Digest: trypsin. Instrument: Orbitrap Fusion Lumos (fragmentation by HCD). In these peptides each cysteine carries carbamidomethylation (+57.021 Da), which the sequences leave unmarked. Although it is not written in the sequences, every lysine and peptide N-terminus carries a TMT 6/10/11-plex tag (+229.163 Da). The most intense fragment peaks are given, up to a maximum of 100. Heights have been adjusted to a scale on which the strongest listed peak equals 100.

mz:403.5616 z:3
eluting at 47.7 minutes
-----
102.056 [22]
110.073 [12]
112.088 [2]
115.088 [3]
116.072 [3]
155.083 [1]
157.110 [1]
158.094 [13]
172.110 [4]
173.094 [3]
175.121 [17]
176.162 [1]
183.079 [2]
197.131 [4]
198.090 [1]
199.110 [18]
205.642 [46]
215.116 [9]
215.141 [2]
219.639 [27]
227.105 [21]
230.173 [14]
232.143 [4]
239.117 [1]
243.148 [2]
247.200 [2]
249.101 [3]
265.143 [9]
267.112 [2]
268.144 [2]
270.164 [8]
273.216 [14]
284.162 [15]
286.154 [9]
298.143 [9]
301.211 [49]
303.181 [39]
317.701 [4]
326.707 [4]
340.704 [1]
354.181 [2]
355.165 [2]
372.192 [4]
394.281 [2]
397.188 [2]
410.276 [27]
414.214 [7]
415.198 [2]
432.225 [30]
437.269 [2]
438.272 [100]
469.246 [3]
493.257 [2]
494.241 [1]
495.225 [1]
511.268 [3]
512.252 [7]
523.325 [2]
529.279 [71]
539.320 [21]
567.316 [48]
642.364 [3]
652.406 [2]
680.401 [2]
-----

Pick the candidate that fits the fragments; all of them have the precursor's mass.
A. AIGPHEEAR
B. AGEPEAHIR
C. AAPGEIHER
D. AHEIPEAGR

D, that is, AHEIPEAGR.

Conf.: secure
Fragment assignments: 438.272 (b2), 529.279 (y5), 301.211 (b1), 567.316 (b3), 303.181 (y3), 432.225 (y4), 219.639 (b2²⁺), 410.276 (a2), 102.056 (imm. E), 227.105 (internal PE), 539.320 (a3), 199.110 (internal PE-CO), 175.121 (y1), 284.162 (b3²⁺), 230.173 (whole tag), 273.216 (a1), 158.094 (y1-NH3), 110.073 (imm. H), 215.116 (y2-NH3), 298.143 (internal PEA), 286.154 (y3-NH3), 265.143 (y5²⁺), 512.252 (y5-NH3), 414.214 (y4-H2O), 232.143 (y2), 249.101 (internal HE-H2O), 642.364 (y6), 511.268 (y5-H2O), 112.088 (imm. R-NH3), 415.198 (y4-NH3), 267.112 (internal HE), 355.165 (internal PEAG), 680.401 (b4), 652.406 (a4), 157.110 (y1-H2O), 239.117 (internal HE-CO), 340.704 (b4²⁺)